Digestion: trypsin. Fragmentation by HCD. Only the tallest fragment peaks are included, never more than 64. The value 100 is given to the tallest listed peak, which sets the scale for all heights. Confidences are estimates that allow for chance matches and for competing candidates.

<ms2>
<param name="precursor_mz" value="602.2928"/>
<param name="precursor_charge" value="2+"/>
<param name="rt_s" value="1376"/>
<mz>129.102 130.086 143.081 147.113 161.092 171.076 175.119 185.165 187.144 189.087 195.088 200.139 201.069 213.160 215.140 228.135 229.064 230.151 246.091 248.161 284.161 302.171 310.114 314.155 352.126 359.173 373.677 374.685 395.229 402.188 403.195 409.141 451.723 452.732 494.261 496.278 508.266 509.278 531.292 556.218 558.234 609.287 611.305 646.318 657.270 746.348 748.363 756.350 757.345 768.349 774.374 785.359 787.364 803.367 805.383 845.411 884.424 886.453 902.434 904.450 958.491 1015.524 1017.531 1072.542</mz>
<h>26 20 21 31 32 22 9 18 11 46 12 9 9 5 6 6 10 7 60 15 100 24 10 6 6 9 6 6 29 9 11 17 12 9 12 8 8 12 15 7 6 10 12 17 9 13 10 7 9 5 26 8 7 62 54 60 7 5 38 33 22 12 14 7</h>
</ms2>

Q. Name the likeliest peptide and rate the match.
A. MNIAQDEINR, probability 99%

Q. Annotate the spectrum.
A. [(246.091, "b2"), (845.411, "y7"), (774.374, "y6"), (958.491, "y8"), (646.318, "y5"), (531.292, "y4"), (229.064, "b2-NH3"), (757.345, "y6-NH3"), (175.119, "y1"), (359.173, "b3"), (1072.542, "y9"), (756.350, "y6-H2O")]

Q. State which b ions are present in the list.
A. b2 and b3.